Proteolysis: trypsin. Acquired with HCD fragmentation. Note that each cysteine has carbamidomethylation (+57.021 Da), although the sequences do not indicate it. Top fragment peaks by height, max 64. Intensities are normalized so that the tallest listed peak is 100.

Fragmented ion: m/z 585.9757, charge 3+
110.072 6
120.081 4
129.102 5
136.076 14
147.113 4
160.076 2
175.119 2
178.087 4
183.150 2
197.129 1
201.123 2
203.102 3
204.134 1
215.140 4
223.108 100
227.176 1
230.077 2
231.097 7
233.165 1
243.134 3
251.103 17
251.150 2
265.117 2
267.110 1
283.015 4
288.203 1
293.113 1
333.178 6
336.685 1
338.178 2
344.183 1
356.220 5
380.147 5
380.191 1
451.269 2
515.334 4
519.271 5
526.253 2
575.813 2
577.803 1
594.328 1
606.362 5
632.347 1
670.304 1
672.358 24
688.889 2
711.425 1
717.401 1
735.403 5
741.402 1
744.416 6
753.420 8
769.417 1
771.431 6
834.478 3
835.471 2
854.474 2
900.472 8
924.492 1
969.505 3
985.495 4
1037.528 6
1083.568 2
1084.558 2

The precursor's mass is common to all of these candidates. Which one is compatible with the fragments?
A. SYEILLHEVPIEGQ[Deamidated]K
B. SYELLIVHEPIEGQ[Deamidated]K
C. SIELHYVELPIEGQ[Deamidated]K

The answer is A. Matching b and y ions: 16 for A, 13 for B and 6 for C.

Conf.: confident
What each peak is: 223.108 = a2+; 672.358 = y6+; 251.103 = b2+; 136.076 = imm. Y; 753.420 = y13++; 900.472 = y8+; 1037.528 = y9+; 110.072 = imm. H; 333.178 = y3+; 771.431 = y7+; 744.416 = y13-H2O++; 519.271 = y9++; 129.102 = y1-H2O+; 356.220 = EIL internal; 380.147 = b3+; 985.495 = b8+; 215.140 = EI-CO internal; 147.113 = y1+; 243.134 = EI internal; 251.150 = LH internal; 526.253 = PIEGQ[Deamidated] internal; 1084.558 = b9+; 575.813 = y10++; 265.117 = YE-CO internal; 688.889 = y12++; 632.347 = y11++; 267.110 = HE internal; 197.129 = VP internal; 336.685 = y6++; 380.191 = LHE internal; 227.176 = IL internal; 293.113 = YE internal